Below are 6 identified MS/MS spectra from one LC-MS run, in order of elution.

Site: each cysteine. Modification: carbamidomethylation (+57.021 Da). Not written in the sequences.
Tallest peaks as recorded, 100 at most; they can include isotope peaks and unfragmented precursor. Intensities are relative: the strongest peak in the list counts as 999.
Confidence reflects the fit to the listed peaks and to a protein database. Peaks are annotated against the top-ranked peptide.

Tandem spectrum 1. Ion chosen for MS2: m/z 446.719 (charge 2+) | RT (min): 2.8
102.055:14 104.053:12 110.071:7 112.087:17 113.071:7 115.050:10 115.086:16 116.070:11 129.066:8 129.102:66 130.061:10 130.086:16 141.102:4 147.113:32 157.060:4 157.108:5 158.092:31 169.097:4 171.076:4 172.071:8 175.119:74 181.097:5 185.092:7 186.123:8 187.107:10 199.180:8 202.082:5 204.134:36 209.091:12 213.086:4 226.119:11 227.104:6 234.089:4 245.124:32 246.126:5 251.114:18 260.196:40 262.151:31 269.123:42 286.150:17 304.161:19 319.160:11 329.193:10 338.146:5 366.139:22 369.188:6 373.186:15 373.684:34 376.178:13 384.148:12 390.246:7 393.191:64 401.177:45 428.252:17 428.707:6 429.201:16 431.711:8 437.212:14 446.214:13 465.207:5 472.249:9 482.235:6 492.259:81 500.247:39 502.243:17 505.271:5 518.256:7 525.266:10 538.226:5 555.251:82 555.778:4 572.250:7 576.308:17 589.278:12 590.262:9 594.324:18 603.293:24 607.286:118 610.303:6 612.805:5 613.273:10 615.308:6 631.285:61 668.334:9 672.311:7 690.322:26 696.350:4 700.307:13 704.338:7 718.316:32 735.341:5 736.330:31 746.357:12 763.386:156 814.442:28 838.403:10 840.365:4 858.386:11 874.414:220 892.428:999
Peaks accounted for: precursor (892.428), y(6) (763.386), y(5) (607.286), y(4) (492.259), y(1) (175.119), y(3) (393.191), b(5) (631.285), b(3) (401.177), b(2)-17 (269.123), b(4) (500.247), y(6)-17(2+) (373.684), b(6) (718.316), y(2)-17 (245.124), y(1)-17 (158.092), y(2) (262.151), a(6) (690.322), a(5) (603.293), int RDVM (502.243), b(2) (286.150), immonium R-17 (112.087), a(3) (373.186), a(1) (102.055), b(6)-18 (700.307), y(6)-17 (746.357), b(3)-17 (384.148), immonium M (104.053), y(5)-18 (589.278), b(5)-18 (613.273), a(4) (472.249), y(5)-17 (590.262), b(4)-18 (482.235), y(2)-17 13C (246.126), y(1)-18 (157.108)
Sequence: ERDVMSR
Probability correct: 99%

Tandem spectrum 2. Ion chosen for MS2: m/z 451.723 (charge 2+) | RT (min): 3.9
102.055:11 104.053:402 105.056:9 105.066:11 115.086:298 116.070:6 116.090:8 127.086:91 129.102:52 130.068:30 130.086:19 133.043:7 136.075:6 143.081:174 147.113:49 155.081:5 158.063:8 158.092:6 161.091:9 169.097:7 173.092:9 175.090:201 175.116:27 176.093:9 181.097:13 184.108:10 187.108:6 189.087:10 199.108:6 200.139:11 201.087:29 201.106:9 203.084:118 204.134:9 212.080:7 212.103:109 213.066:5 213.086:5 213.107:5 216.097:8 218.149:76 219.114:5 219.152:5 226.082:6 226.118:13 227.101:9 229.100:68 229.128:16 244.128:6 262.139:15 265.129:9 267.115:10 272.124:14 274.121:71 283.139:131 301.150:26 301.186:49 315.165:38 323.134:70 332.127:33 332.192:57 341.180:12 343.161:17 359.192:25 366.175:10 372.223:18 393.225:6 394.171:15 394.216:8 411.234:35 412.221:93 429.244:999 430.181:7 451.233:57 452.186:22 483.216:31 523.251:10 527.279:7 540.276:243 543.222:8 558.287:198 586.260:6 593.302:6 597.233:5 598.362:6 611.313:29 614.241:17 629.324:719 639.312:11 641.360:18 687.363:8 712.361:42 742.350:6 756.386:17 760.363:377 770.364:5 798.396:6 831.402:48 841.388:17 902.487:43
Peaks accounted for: y(4) (429.244), y(6) (629.324), immonium M (104.053), y(7) (760.363), a(2) (115.086), y(5)-18 (540.276), int AM-28 (175.090), y(5) (558.287), b(2) (143.081), int PNA (283.139), int AM (203.084), int PN (212.103), y(4)-17 (412.221), y(2) (218.149), b(3) (274.121), y(3) (332.192), y(1)-18 (129.102), y(1) (147.113), y(8) (831.402), y(6)(2+) (315.165), y(4)-18 (411.234), int MAE (332.127), y(6)-18 (611.313), int AE (201.087), y(1)-17 (130.086), y(2)-18 (200.139), immonium E (102.055), int PN-28 (184.108), int AE-28 (173.092), immonium M 13C (105.056), int AM-28 13C (176.093), int EP (227.101), a(2) 13C (116.090), y(7)-18 (742.350), int EP-28 (199.108), y(2) 13C (219.152), int PN 13C (213.107)
Sequence: AAMAEPNAK
Probability correct: 99%

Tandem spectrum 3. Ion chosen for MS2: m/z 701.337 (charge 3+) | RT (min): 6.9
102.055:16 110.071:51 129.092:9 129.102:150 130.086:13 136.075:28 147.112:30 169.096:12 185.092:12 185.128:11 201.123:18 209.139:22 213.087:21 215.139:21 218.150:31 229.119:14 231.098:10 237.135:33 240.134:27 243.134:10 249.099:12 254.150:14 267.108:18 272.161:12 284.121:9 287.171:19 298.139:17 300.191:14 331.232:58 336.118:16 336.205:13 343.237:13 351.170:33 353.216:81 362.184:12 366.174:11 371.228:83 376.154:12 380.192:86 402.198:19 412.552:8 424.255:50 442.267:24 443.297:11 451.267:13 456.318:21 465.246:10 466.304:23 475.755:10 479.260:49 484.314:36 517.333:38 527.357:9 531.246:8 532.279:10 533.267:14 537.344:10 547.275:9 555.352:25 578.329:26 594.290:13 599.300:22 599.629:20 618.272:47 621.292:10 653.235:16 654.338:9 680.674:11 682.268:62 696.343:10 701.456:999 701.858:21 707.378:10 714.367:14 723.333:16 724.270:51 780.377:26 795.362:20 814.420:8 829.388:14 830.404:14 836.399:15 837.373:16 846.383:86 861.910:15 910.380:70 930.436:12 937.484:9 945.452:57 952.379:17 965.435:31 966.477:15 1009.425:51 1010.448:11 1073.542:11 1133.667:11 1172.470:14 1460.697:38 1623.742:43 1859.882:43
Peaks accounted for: y(1)-18 (129.102), y(8)-64 (846.383), b(3) (380.192), y(8) (910.380), y(6) (682.268), y(9)-64 (945.452), immonium H (110.071), b(4) (479.260), y(6)-64 (618.272), y(16) (1859.882), y(14) (1623.742), y(3) (351.170), y(1) (147.112), b(4)(2+) (240.134), b(5) (578.329), a(2) (215.139), y(7) (795.362), y(4)-64 (402.198), y(3)-64 (287.171), immonium E (102.055), y(15)(2+) (861.910), int HVV (336.205), y(1)-17 (130.086), a(4) (451.267), y(16)(2+) (930.436), b(3)-18 (362.184), y(10)-64 (1073.542), int EHV (366.174), b(2) (243.134), int EHVV (465.246), b(6) (707.378), b(9)(2+) (547.275)
Sequence: LEHVVEEEKVDISEDGM(ox)K
Probability correct: 99%

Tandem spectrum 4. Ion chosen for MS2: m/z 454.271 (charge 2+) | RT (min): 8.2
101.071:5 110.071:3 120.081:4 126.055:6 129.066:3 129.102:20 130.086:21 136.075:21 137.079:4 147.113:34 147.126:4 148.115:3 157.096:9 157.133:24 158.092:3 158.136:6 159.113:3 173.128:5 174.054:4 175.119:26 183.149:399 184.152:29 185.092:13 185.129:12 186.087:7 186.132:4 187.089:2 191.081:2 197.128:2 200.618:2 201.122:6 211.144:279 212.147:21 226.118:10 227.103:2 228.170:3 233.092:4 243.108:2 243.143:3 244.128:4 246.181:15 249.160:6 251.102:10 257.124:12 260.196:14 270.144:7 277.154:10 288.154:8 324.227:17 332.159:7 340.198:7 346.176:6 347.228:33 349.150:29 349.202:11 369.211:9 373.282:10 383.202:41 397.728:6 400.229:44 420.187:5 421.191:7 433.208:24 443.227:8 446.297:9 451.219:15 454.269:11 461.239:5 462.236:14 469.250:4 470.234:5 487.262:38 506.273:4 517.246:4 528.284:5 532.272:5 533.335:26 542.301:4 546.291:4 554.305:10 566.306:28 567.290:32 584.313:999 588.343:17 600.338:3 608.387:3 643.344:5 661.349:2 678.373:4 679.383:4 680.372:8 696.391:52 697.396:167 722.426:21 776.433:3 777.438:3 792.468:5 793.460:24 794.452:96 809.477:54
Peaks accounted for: y(5) (584.313), a(2) (183.149), b(2) (211.144), y(6) (697.396), y(7) (794.452), y(3) (400.229), y(3)-17 (383.202), y(4) (487.262), y(5)-17 (567.290), a(2) 13C (184.152), y(5)-18 (566.306), y(1) (175.119), b(2) 13C (212.147), b(3) (324.227), int PS (185.092), y(6)(2+) (349.202), precursor(2+) (454.269), int PQ (226.118), int PS-28 (157.096), y(6)-17 (680.372), y(6)-18(2+) (340.198), y(7)(2+) (397.728), y(4)-17 (470.234), immonium Q (101.071), y(6)-18 (679.383), y(4)-18 (469.250), y(1)-17 (158.092), y(7)-18 (776.433)
Sequence: LPIPSPQR
Probability correct: 99%

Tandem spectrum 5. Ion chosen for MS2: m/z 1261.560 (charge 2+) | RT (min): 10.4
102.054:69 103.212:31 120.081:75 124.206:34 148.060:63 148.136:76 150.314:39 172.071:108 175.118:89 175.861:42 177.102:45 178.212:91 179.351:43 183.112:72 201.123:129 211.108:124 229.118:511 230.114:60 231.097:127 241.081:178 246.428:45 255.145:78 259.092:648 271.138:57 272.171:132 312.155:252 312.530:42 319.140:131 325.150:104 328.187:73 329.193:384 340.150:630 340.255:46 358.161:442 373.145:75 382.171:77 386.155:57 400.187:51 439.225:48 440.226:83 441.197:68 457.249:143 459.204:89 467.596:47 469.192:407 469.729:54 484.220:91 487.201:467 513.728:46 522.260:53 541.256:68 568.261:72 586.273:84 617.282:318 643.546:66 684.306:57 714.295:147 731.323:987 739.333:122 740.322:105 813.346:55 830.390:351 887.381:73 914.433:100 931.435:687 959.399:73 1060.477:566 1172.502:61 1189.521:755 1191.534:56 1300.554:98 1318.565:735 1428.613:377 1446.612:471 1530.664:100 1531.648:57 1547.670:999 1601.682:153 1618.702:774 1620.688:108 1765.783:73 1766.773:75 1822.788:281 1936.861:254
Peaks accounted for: y(13) (1547.670), y(6) (731.323), y(14) (1618.702), y(10) (1189.521), y(11) (1318.565), y(8) (931.435), b(2) (259.092), b(3)-18 (340.150), y(9) (1060.477), int EV (229.118), y(12) (1446.612), b(4) (487.201), b(3) (358.161), b(4)-18 (469.192), y(3) (329.193), y(12)-18 (1428.613), y(7) (830.390), y(5) (617.282), y(16) (1822.788), y(17) (1936.861), b(2)-18 (241.081), y(14)-17 (1601.682), y(6)-17 (714.295), y(4) (457.249), y(2) (272.171), int NGF (319.140), int TV (201.123), a(2) (231.097), int EV-18 (211.108), b(7)-18 (739.333), int NG (172.071), y(13)-17 (1530.664), y(11)-18 (1300.554), y(1) (175.118), a(4) (459.204), b(5) (586.273), y(4)-17 (440.226), y(2)-17 (255.145), y(15) 13C (1766.773), immonium F (120.081), int VEV (328.187), y(15) (1765.783), b(8)-17 (887.381), int TV-18 (183.112), b(5)-18 (568.261), a(1) (102.054), y(10)-17 (1172.502), int TQ (230.114), int VNG (271.138)
Sequence: EEVEVNGFATQEEETVNCQGPR
Probability correct: 99%

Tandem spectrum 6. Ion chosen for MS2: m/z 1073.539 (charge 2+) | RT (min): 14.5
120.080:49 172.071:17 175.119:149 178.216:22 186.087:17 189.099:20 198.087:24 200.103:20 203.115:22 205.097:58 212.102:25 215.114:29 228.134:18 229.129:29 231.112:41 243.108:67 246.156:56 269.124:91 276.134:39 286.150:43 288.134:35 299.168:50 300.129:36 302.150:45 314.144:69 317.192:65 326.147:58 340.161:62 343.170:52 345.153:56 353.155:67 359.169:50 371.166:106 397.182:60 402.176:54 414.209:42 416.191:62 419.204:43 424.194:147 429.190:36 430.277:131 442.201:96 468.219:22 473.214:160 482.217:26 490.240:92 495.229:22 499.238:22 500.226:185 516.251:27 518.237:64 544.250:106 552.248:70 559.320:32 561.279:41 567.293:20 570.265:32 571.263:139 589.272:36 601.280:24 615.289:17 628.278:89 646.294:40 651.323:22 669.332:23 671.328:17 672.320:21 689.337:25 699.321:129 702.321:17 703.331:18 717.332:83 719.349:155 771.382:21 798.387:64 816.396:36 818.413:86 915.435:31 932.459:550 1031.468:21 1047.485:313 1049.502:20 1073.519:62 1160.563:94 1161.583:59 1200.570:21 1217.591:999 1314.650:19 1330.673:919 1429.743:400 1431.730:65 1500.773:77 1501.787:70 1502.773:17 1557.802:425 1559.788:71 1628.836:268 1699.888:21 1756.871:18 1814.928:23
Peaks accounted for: y(11) (1217.591), y(12) (1330.673), y(8) (932.459), y(15) (1557.802), y(13) (1429.743), y(9) (1047.485), y(16) (1628.836), b(7)-18 (500.226), y(6) (719.349), y(1) (175.119), b(8)-18 (571.263), y(4) (430.277), b(10)-18 (699.321), y(10) (1160.563), a(7) (490.240), b(9)-18 (628.278), y(7) (818.413), b(10) (717.332), y(14) (1500.773), y(14) 13C (1501.787), int GAGG (243.108), y(3) (317.192), b(7) (518.237), b(11)-18 (798.387), b(2) (205.097), y(2) (246.156), immonium F (120.080), a(8) (561.279), b(9) (646.294), b(3) (276.134), b(11) (816.396), b(8) (589.272), b(6)-18 (429.190), y(5) (559.320), y(8)-17 (915.435), y(2)-17 (229.129), a(10) (689.337), y(11)-17 (1200.570), y(17) (1699.888), int GAA (200.103), int GAV (228.134), y(6)-17 (702.321), int GGG (172.071), int GAG (186.087)
Sequence: FGAGGGAAGAVLGIDNVCELAAR
Probability correct: 99%

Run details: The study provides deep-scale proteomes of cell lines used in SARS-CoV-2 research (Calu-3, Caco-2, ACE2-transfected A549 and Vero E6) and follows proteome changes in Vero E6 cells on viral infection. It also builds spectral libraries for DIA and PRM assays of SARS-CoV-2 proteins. Proteins were proteolysed with trypsin. Instrument of acquisition: Orbitrap Fusion Lumos.